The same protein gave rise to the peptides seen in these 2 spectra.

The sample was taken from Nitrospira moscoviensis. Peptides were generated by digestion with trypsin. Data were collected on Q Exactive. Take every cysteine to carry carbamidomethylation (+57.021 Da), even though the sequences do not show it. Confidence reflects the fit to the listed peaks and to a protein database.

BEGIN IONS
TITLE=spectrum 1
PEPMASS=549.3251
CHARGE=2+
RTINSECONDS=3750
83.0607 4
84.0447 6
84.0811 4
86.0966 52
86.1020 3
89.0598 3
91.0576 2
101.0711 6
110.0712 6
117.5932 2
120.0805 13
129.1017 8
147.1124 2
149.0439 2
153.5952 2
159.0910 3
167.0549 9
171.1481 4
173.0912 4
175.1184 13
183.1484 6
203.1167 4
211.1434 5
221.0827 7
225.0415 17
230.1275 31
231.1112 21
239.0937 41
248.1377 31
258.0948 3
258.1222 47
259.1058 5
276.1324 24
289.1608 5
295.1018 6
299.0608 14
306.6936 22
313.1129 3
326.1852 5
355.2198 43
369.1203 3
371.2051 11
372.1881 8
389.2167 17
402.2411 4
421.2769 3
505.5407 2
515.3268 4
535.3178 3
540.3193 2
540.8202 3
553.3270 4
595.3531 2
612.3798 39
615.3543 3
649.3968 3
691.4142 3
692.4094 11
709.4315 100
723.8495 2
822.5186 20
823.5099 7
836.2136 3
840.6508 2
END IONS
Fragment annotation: 175.12 is y(1) | 289.16 is y(2) | 402.24 is y(3) | 515.33 is y(4) | 612.38 is y(5) | 306.69 is y(5)++ | 709.43 is y(6) | 355.22 is y(6)++ | 822.52 is y(7) | 276.13 is b(2) | 389.22 is b(3) | 595.35 is y(5)-NH3 | 692.41 is y(6)-NH3 | 258.12 is b(2)-H2O | 259.11 is b(2)-NH3 | 371.21 is b(3)-H2O | 372.19 is b(3)-NH3 | 101.07 is a(1) | 248.14 is a(2) | 540.32 is p-H2O++ | 183.15 is internal LP-CO | 211.14 is internal LP | 421.28 is internal LPPL | 535.32 is internal PPLIN | 84.04 is Q-NH3 immonium | 86.10 is L/I immonium | 120.08 is F immonium | 540.82 is p-H2O++ isotope
Interpretation: QFLPPLINR, near certain, 99%

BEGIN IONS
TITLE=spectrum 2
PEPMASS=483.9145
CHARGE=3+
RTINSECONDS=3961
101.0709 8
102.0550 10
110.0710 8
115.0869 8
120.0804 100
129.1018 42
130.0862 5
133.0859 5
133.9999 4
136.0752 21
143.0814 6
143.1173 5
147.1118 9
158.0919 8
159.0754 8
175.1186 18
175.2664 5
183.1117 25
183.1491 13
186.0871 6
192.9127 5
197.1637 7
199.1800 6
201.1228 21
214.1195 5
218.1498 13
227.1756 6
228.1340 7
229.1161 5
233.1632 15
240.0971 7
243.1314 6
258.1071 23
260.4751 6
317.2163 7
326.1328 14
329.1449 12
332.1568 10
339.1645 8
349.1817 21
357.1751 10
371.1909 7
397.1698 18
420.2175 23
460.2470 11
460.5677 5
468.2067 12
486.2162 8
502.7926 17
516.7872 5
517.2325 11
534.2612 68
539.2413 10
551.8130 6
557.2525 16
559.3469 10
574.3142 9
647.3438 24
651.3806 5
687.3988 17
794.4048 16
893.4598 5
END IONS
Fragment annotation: 175.12 is y(1) | 349.18 is y(3) | 420.22 is y(4) | 534.26 is y(5) | 647.34 is y(6) | 794.40 is y(7) | 229.12 is b(2) | 486.22 is b(5) | 557.25 is b(6) | 158.09 is y(1)-NH3 | 332.16 is y(3)-NH3 | 517.23 is y(5)-NH3 | 326.13 is b(3)-H2O | 397.17 is b(4)-H2O | 468.21 is b(5)-H2O | 539.24 is b(6)-H2O | 102.06 is a(1) | 201.12 is a(2) | 115.09 is internal AA-CO | 143.08 is internal AA | 159.08 is internal AS | 186.09 is internal NA | 214.12 is internal AAA | 228.13 is internal IN | 258.11 is internal DAA | 329.14 is internal DAAA | 357.18 is internal VDAA | 120.08 is F immonium
Interpretation: EVDAAAVFINASSR, near certain, 99%

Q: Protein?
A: Gamma-glutamyl phosphate reductase (proA, A0A0K2GAX5).

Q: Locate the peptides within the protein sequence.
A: QFLPPLINR (283-291), EVDAAAVFINASSR (378-391).

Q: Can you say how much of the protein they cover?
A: 5% of the sequence (23 out of 454 residues).